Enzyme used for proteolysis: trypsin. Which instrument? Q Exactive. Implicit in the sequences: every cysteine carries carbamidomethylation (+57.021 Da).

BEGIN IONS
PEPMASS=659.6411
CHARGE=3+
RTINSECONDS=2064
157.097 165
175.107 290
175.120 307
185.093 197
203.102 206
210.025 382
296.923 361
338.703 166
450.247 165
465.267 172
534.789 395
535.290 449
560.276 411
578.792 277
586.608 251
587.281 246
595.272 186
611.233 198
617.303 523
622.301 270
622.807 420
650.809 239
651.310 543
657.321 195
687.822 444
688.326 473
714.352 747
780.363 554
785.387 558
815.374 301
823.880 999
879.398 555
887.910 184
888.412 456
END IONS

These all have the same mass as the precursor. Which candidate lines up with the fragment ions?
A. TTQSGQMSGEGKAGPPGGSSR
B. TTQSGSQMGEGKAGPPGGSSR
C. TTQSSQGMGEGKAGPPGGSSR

Choose A, TTQSGQMSGEGKAGPPGGSSR.

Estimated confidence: high
Peak assignments:
  175.107 a2
  175.120 y1
  185.093 b2-H2O
  203.102 b2
  560.276 y6
  578.792 y13++
  622.301 y14++
  657.321 y7
  687.822 y15++
  688.326 y15++ isotope
  714.352 y8
  780.363 y17++
  785.387 y9
  815.374 y18-NH3++
  823.880 y18++
  879.398 y19-NH3++
  887.910 y19++